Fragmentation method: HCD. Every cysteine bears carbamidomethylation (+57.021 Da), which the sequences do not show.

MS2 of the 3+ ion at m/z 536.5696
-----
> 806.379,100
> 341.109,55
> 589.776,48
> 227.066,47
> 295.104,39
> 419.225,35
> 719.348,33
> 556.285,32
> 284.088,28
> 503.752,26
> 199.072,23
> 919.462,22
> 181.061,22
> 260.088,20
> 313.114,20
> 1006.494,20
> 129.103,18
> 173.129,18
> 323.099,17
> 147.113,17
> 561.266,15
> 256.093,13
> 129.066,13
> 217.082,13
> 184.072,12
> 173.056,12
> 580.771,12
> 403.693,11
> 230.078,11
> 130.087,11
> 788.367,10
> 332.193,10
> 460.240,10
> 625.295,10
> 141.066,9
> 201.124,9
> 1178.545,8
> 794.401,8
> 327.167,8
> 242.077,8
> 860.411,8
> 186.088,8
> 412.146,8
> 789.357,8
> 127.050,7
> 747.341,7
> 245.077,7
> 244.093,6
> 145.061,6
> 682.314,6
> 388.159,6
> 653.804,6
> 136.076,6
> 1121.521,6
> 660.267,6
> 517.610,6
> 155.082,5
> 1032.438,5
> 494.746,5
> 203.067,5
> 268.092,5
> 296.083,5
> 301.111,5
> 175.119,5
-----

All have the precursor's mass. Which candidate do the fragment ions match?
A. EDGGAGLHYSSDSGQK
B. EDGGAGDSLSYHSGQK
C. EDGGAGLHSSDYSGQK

Option: B; peptide: EDGGAGDSLSYHSGQK.

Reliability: confident, 99%
Interpreted peaks: 147.113 -> y1, 332.193 -> y3, 419.225 -> y4, 556.285 -> y5, 719.348 -> y6, 806.379 -> y7, 403.693 -> y7^2, 919.462 -> y8, 460.240 -> y8^2, 1006.494 -> y9, 503.752 -> y9^2, 1121.521 -> y10, 561.266 -> y10^2, 1178.545 -> y11, 589.776 -> y11^2, 625.295 -> y12^2, 653.804 -> y13^2, 682.314 -> y14^2, 245.077 -> b2, 129.103 -> y1-18, 130.087 -> y1-17, 788.367 -> y7-18, 789.357 -> y7-17, 494.746 -> y9-18^2, 580.771 -> y11-18^2, 227.066 -> b2-18, 284.088 -> b3-18, 341.109 -> b4-18, 412.146 -> b5-18, 217.082 -> a2, 127.050 -> internal-SG-18, 129.066 -> internal-GA, 145.061 -> internal-SG, 173.056 -> internal-DG, 173.129 -> internal-SL-28, 186.088 -> internal-GQ, 201.124 -> internal-SL, 203.067 -> internal-DS, 230.078 -> internal-DGG, 242.077 -> internal-GDS-18, 244.093 -> internal-AGD, 260.088 -> internal-GDS, 388.159 -> internal-SYH, 136.076 -> imm(Y)